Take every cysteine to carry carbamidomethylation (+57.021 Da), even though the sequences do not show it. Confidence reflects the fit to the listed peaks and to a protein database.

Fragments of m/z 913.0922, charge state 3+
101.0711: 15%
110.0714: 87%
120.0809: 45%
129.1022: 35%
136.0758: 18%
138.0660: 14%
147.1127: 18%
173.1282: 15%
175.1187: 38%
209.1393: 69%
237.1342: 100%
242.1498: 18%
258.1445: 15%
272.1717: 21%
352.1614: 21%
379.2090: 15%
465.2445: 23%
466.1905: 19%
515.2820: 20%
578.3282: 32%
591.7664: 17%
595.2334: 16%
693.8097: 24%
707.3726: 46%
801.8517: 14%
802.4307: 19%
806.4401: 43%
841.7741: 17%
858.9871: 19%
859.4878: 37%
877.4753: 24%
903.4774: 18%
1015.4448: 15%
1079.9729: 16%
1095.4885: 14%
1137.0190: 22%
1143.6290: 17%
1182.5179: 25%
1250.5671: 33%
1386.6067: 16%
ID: HVDLLEVAQETDGFSGSDLKEMCR with an M+1 precursor
Assignment confidence: 0.90
Chemical formula: C114H182N32O42S2
Theoretical neutral mass: 2735.2531 Da
Intensity explained: 70%
Bond coverage: 14 of 23
Source protein: Outer mitochondrial transmembrane helix translocase (ATAD1, Q8NBU5)
Position in protein: 281-304
Organism: Homo sapiens
Order not shown by the fragments: H1-V2, Q9-E10, T11-D12, G13-F14, G16-K20, M22-C23
Fragment assignments:
101.0711: 15% (Imm-Q)
110.0714: 87% (Imm-H)
120.0809: 45% (Imm-F)
129.1022: 35% (?)
136.0758: 18% (?)
138.0660: 14% (?)
147.1127: 18% (?)
173.1282: 15% (?)
175.1187: 38% (y1)
209.1393: 69% (a2)
237.1342: 100% (b2)
242.1498: 18% (?)
258.1445: 15% (int KE)
272.1717: 21% (?)
352.1614: 21% (b3)
379.2090: 15% (?)
465.2445: 23% (b4)
466.1905: 19% (y3)
515.2820: 20% (?)
578.3282: 32% (b5)
591.7664: 17% (y10²⁺)
595.2334: 16% (y4)
693.8097: 24% (y12²⁺)
707.3726: 46% (b6)
801.8517: 14% (y14²⁺)
802.4307: 19% (?)
806.4401: 43% (b7)
841.7741: 17% (?)
858.9871: 19% (?)
859.4878: 37% (?)
877.4753: 24% (b8)
903.4774: 18% (?)
1015.4448: 15% (y18²⁺)
1079.9729: 16% (y19²⁺)
1095.4885: 14% (y9)
1137.0190: 22% (?)
1143.6290: 17% (?)
1182.5179: 25% (y10)
1250.5671: 33% (y22²⁺)
1386.6067: 16% (y12)

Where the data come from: Sample origin: Homo sapiens. Sample details: method: strong cation exchange fractionation; extract: strong cation exchange peptide fraction; fraction: SCX fraction X. Proteins were proteolysed with trypsin. Fragmented using HCD.